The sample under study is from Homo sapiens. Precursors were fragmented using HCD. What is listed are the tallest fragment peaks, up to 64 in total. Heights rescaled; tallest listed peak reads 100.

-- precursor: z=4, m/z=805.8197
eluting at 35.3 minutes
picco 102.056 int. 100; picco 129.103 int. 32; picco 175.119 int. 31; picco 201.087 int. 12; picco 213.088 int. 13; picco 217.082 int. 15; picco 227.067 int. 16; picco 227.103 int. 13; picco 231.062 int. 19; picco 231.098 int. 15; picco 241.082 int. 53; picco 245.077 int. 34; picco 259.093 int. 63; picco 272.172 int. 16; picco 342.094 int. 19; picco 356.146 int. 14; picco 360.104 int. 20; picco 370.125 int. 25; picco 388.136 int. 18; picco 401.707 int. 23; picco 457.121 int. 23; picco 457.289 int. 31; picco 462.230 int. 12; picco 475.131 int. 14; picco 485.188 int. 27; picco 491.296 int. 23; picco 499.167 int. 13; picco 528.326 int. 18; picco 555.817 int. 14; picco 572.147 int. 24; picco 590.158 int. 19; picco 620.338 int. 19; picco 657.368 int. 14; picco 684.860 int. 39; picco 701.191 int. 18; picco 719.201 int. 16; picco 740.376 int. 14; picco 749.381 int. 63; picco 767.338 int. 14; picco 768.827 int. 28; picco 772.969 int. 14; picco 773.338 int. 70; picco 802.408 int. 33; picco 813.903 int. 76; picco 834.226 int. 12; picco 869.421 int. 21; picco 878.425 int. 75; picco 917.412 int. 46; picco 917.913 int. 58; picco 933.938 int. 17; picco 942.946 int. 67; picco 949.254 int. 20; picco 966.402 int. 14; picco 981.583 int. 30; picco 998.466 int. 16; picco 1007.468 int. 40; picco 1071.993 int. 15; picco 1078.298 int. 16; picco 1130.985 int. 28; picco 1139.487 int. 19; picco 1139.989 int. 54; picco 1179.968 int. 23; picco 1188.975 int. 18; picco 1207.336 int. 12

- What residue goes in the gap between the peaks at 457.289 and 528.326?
  Gap 71.037: alanine (A), residue mass 71.037.

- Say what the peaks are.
  175.119 = y1, 457.289 = y4, 528.326 = y5, 657.368 = y6, 981.583 = y9, 491.296 = y9 2+, 555.817 = y10 2+, 620.338 = y11 2+, 684.860 = y12 2+, 749.381 = y13 2+, 813.903 = y14 2+, 878.425 = y15 2+, 942.946 = y16 2+, 1007.468 = y17 2+, 1071.993 = y18 2+, 245.077 = b2, 360.104 = b3, 475.131 = b4, 590.158 = b5, 719.201 = b6, 834.226 = b7, 949.254 = b8, 1078.298 = b9, 1207.336 = b10, 740.376 = y13-H2O 2+, 869.421 = y15-H2O 2+, 933.938 = y16-H2O 2+, 998.466 = y17-H2O 2+, 227.067 = b2-H2O, 342.094 = b3-H2O, 457.121 = b4-H2O, 572.147 = b5-H2O, 701.191 = b6-H2O, 102.056 = a1, 217.082 = a2, 201.087 = EA internal, 227.103 = EP internal, 231.062 = DD internal, 231.098 = EE-CO internal, 241.082 = EE-H2O internal, 259.093 = EE internal, 356.146 = EEP internal, 370.125 = EEE-H2O internal, 388.136 = EEE internal, 485.188 = EEEP internal

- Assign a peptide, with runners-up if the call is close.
  EDDDDEDDEEEEEEEEEEPVKEAPGKR [0.99]

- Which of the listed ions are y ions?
  y1, y4, y5, y6, y9, y10, y11, y12, y13, y14, y15, y16, y17 and y18.